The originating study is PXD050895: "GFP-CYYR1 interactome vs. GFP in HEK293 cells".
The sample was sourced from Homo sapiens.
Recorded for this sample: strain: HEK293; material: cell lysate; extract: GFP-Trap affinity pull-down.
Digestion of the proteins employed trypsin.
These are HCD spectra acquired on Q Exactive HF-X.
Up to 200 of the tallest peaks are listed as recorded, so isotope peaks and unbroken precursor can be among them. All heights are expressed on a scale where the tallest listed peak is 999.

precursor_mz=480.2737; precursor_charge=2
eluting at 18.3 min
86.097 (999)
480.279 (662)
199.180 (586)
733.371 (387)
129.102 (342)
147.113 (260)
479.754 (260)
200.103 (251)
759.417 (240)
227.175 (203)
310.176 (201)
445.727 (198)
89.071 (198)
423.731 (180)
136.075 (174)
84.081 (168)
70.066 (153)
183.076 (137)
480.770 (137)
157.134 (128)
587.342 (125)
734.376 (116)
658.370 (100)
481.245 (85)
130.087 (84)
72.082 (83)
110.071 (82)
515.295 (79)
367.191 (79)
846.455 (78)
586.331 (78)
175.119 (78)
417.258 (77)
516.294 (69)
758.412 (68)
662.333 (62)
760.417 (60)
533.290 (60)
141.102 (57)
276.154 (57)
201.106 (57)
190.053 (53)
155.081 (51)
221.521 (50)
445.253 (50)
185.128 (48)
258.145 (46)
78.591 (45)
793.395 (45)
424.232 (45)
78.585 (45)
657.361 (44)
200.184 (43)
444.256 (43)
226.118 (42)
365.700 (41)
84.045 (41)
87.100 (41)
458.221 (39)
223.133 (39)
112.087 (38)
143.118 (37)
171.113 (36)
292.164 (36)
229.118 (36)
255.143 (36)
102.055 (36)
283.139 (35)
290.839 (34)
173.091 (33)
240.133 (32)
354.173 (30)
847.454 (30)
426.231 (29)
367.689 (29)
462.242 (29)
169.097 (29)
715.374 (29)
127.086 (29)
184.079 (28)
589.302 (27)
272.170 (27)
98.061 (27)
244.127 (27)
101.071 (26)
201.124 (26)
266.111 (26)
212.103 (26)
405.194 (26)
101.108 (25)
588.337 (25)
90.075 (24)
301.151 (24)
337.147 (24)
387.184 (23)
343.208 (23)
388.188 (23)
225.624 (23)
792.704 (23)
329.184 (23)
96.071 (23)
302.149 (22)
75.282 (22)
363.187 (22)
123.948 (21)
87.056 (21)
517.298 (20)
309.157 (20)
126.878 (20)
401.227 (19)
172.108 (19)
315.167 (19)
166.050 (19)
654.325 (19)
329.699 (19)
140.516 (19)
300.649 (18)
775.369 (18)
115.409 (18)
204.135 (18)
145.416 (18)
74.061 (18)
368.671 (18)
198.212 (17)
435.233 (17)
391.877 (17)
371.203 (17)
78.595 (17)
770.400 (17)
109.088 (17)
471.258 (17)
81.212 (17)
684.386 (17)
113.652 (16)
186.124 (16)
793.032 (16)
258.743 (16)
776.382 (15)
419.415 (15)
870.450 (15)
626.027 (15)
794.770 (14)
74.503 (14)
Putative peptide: LLAEKEEK, confident
Modified residues: none
Bonds covered: 7 of 7
Source protein: Spindle assembly abnormal protein 6 homolog (SASS6, Q6UVJ0)
Residues: 414-421
Residues whose order the peaks leave open: none
Peak assignments: 86.097 (imm(L/I)); 199.180 (a2); 733.371 (y6); 129.102 (y1-H2O); 147.113 (y1); 227.175 (b2); 423.731 (y7^2); 84.081 (imm(K-NH3)); 734.376 (y6 isotope); 130.087 (y1-NH3); 367.191 (y6^2); 846.455 (y7); 662.333 (y5); 533.290 (y4); 276.154 (y2); 258.145 (y2-H2O); 424.232 (y7^2 isotope); 200.184 (a2 isotope); 84.045 (imm(E-H2O)); 87.100 (imm(L/I) isotope); 458.221 (int. AEKE); 102.055 (imm(E)); 847.454 (y7 isotope); 367.689 (y6^2 isotope); 405.194 (y3); 101.108 (imm(K)); 387.184 (y3-H2O); 329.184 (int. AEK); 684.386 (b6)